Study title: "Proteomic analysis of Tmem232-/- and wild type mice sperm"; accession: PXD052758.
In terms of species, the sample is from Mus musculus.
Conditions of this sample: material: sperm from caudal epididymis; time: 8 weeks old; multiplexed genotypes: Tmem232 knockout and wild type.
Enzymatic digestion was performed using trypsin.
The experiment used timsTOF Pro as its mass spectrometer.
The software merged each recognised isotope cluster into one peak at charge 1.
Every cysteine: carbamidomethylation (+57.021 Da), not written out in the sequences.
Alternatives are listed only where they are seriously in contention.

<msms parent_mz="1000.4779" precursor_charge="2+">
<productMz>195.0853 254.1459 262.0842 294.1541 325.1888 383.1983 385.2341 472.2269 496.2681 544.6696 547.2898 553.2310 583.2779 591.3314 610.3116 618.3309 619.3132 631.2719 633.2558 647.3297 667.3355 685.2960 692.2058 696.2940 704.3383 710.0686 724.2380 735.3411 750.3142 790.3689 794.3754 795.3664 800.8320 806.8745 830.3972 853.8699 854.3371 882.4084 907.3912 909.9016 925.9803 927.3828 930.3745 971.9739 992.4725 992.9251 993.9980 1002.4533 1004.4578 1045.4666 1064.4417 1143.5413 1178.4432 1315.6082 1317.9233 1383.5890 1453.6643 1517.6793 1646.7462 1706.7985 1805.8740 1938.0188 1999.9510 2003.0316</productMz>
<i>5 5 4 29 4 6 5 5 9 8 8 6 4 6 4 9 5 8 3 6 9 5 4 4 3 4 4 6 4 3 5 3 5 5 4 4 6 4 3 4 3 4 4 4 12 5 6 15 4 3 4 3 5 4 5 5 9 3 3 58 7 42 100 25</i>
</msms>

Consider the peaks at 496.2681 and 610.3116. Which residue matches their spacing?
Spacing 114.0435 -> asparagine (N), residue mass 114.0429.

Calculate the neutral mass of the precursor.
1998.941 Da, where the mass equals 2 times (m/z − 1.00728).

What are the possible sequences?
GHVPGVASSFGSSYGNTTFK, 0.99

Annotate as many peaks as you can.
496.2681 is y4, 610.3116 is y5, 667.3355 is y6, 830.3972 is y7, 1004.4578 is y9, 1453.6643 is y14, 1805.8740 is y18, 971.9739 is y19^2, 195.0853 is b2, 294.1541 is b3, 547.2898 is b6, 618.3309 is b7, 1706.7985 is b18, 853.8699 is b18^2, 1315.6082 is b14-H2O, 794.3754 is b17-H2O^2, 254.1459 is internal VPG

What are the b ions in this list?
b2, b3, b6, b7 and b18.

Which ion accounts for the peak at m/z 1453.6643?
mz=1453.6643; ion=y14; description=the last 14 residues (ASSFGSSYGNTTFK), charge 1+

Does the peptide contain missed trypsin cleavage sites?
None present.